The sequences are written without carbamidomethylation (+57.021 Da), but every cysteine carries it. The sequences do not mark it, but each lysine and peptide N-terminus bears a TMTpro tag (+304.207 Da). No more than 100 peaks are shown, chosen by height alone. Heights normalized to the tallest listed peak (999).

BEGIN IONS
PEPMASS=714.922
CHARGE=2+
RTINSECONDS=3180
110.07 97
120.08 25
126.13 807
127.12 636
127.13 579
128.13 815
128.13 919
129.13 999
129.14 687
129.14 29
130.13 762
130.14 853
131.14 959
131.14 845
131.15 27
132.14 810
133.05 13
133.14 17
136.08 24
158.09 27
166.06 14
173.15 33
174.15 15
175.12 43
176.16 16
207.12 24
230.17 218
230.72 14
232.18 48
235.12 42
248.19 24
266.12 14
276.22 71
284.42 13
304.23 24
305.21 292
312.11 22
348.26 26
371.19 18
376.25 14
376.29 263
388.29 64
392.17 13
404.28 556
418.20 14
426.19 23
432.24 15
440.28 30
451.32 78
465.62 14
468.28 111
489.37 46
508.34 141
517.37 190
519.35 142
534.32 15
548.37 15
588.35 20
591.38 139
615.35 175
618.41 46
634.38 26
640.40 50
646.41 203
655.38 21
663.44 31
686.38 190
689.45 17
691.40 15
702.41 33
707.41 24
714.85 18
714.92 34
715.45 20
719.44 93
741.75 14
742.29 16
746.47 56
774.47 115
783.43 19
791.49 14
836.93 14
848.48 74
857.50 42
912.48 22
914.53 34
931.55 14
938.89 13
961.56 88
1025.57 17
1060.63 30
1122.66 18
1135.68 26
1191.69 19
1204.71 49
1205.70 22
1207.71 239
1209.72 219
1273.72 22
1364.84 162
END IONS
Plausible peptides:
- VIEQM[+15.9949]GK (prob. 99%)
Modifications: oxidation on M5; Elemental formula: C50[13C]14H111N11[15N]4O18S; Theoretical neutral mass: 1427.8303 Da; Cleavages seen: 6 of 6
Explained peaks:
| m/z | ion |
|---|---|
| 129.13 | tag reporter |
| 131.14 | tag reporter |
| 128.13 | tag reporter |
| 130.14 | tag reporter |
| 131.14 | tag reporter |
| 128.13 | tag reporter |
| 132.14 | tag reporter |
| 126.13 | tag reporter |
| 130.13 | tag reporter |
| 129.14 | tag reporter |
| 127.12 | tag reporter |
| 127.13 | tag reporter |
| 404.28 | b1 |
| 305.21 | whole tag |
| 376.29 | a1 |
| 646.41 | b3 |
| 517.37 | b2 |
| 508.34 | y2 |
| 591.38 | y3-CH4SO |
| 774.47 | b4 |
| 719.44 | y4-CH4SO |
| 961.56 | y6-CH4SO |
| 451.32 | y1 |
| 848.48 | y5-CH4SO |
| 746.47 | a4 |
| 489.37 | a2 |
| 618.41 | a3 |
| 857.50 | b5-CH4SO |
| 714.92 | precursor^2 |
| 914.53 | b6-CH4SO |
| 129.14 | tag reporter |
| 131.15 | tag reporter |
| 912.48 | y5 |
| 655.38 | y3 |
| 783.43 | y4 |
| 371.19 | int. IEQ |
| 133.14 | tag reporter |
| 1025.57 | y6 |

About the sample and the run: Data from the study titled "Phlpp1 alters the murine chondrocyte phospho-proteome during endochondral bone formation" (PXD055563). Sample source (organism): Mus musculus. The study asks whether the phosphatases Phlpp1 and Phlpp2 regulate endochondral ossification and how their loss changes chondrocyte signaling. Chondrocytes from wild type, Phlpp1-/-, Phlpp2-/- and Phlpp1/2 double knockout mice were profiled by TMTpro-multiplexed total and phospho-proteomics, alongside transcriptomics. Experimental condition: material: chondrocytes; extract: total protein (unenriched); fraction: 06. Proteolytic enzyme: trypsin. The mass spectrometer was Orbitrap Fusion Lumos.